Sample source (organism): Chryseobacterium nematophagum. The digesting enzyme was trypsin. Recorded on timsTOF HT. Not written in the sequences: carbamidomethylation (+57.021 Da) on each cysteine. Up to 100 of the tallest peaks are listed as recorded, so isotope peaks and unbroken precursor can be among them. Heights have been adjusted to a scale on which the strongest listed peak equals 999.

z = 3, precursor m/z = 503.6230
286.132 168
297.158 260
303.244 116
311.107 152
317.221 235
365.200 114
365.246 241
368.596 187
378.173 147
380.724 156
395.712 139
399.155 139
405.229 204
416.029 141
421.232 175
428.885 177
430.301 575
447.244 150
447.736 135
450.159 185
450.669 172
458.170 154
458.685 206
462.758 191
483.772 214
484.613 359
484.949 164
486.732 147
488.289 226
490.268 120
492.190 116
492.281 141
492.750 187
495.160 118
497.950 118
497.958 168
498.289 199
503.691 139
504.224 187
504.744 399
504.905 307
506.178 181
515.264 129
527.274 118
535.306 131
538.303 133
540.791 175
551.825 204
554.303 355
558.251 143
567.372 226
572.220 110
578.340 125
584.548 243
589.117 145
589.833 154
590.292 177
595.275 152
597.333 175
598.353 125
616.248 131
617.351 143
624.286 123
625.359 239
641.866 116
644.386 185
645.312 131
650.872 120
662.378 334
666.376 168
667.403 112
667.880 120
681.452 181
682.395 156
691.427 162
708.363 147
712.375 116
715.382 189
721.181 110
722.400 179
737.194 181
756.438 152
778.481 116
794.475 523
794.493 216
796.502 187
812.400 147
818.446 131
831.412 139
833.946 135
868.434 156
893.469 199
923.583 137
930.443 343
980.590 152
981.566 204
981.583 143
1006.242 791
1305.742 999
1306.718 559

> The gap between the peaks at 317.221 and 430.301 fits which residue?
Observed 113.080, residue mass 113.084, matched to leucine or isoleucine (L/I).

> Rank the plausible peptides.
GKQ(+0.98)TLWNLHLGIK, highly likely, 95%

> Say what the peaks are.
b3-H2O 297.16; y3 317.22; y4 430.30; b8-H2O++ 462.76; prec-NH3+++ 497.95; prec-NH3+++ isotope 498.29; int. TLWN 515.26; y11++ 662.38; b6 715.38; y7 794.49; b7-NH3 812.40; y11-H2O 1305.74; y11-NH3 1306.72

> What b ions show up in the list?
b6.

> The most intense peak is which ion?
m/z 1305.742 corresponds to y11-H2O, i.e. the last 11 residues (QTLWNLHLGIK), charge 1+ after loss of water.

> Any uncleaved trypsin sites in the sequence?
The missed-cleavage count is 1, with no cut after K2.

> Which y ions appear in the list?
y3, y4, y7 and y11.